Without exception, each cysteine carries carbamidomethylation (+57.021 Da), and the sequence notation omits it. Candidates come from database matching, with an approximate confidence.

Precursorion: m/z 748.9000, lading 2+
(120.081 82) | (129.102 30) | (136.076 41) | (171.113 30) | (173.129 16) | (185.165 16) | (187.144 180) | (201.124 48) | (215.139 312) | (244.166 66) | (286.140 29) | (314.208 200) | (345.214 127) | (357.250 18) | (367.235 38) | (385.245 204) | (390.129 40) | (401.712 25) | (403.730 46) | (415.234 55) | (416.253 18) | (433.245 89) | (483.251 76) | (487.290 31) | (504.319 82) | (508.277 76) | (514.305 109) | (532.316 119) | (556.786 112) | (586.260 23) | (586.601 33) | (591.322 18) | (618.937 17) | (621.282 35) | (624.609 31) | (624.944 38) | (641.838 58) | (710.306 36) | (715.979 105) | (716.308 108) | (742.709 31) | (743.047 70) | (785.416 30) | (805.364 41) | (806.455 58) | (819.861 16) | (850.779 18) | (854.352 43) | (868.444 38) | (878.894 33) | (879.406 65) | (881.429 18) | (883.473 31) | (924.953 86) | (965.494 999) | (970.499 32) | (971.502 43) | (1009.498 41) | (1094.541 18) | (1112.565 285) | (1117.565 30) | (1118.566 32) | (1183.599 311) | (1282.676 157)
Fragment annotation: 965.494 y9 | 215.139 b2 | 1183.599 y11 | 1112.565 y10 | 385.245 b4 | 314.208 b3 | 187.144 a2 | 1282.676 y12 | 345.214 y3 | 532.316 b5 | 556.786 y10^2 | 514.305 b5-H2O | 120.081 imm(F) | 504.319 a5 | 483.251 y9^2 | 508.277 y4 | 641.838 y12^2 | 415.234 internal-VAFP | 136.076 imm(Y) | 868.444 y8 | 367.235 b4-H2O | 171.113 internal-VA | 129.102 y1-H2O | 785.416 b8-H2O | 357.250 a4
What it could be:
1. TLVAFPSSSVYPTK (fairly confident, 90%)
Modified residues: none
Formula: C70H109N15O21
Precursor error: -4.5 ppm
Source protein: DNA replication licensing factor MCM3 (MCM3, P25205)
Taxon: Homo sapiens
Observed mass: 1495.785 Da
Residues the ladder does not order: T1-L2, S7-V10, P12-K14

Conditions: The sample originates from Homo sapiens. The experiment used HCD for fragmentation.